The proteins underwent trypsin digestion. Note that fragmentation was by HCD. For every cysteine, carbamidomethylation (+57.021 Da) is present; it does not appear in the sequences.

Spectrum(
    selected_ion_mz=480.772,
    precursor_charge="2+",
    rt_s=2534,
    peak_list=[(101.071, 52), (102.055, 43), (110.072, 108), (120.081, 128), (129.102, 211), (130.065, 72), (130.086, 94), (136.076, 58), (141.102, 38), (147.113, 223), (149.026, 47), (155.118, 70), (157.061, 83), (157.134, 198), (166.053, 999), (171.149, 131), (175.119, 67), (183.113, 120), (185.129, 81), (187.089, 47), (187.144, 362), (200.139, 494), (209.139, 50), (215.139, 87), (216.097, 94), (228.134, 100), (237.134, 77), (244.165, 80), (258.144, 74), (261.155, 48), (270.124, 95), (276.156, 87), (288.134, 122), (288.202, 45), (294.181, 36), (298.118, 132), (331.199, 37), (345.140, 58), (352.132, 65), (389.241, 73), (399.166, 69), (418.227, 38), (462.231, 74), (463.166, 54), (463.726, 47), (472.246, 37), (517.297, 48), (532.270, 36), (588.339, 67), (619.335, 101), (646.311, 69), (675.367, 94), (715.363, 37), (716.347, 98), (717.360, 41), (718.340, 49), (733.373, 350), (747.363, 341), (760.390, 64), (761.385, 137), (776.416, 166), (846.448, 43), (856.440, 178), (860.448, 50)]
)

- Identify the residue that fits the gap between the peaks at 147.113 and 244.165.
  The difference is 97.052, which corresponds to proline (P), residue mass 97.053.

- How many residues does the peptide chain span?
  It has 10 residues.

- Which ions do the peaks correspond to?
  - y1, 147.113
- y2, 244.165
- y3, 331.199
- y4, 418.227
- y5, 517.297
- y6, 588.339
- y7, 675.367
- y8, 776.416
- b2, 185.129
- y1-H2O, 129.102
- y1-NH3, 130.086
- a2, 157.134

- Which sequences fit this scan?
  ALTSAVSSPK [almost certain]